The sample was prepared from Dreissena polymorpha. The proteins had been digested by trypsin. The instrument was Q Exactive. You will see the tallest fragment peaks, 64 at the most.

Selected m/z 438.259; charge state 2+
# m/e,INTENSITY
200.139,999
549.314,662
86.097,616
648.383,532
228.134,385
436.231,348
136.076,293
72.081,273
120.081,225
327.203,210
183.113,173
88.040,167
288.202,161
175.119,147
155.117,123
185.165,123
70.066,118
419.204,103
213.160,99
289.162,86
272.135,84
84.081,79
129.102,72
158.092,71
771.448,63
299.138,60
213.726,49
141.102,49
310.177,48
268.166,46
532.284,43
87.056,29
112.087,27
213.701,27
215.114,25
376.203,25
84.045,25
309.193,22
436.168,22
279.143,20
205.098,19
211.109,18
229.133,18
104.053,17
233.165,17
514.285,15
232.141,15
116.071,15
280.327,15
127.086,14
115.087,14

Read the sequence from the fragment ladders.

Charge 2+ and m/z 438.259 put the neutral mass of the precursor at 874.503 Da.

y series, read from the C-terminus, starting from water plus a proton (19.018):
y1 175.119: +156.101 = R
y2 232.141: +57.022 = G
y3 289.162: +57.021 = G
y4 436.231: +147.069 = F
y5 549.314: +113.083 = L/I
y6 648.383: +99.069 = V
Going from the last y ion to the whole peptide (MH+): 227.13 = possibly A + R, or L/I + N, or Q + V (order not shown)

Start at 1.007 (a proton) and follow the b series from the N-terminus:
b2 228.134: +227.127 = possibly A + R, or L/I + N, or Q + V (order not shown)
b3 327.203: +99.069 = V

From these steps alone: [gap 227.127]VLFGGR. L stands for leucine or isoleucine, which have the same mass.

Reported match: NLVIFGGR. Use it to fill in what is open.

NL accounts for the 227.127 gap (calc. 227.127).
Whole peptide: calculated 874.502 Da, measured 874.503.

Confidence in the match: high
Fragment matches:
175.119: y1
232.141: y2
289.162: y3
436.231: y4
549.314: y5
648.383: y6
228.134: b2
327.203: b3
158.092: y1-NH3
215.114: y2-NH3
272.135: y3-NH3
419.204: y4-NH3
532.284: y5-NH3
211.109: b2-NH3
309.193: b3-H2O
310.177: b3-NH3
87.056: a1
200.139: a2
185.165: LV-CO internal
205.098: FG internal
213.160: LV internal
72.081: immonium V
86.097: immonium L/I
112.087: immonium R-NH3
120.081: immonium F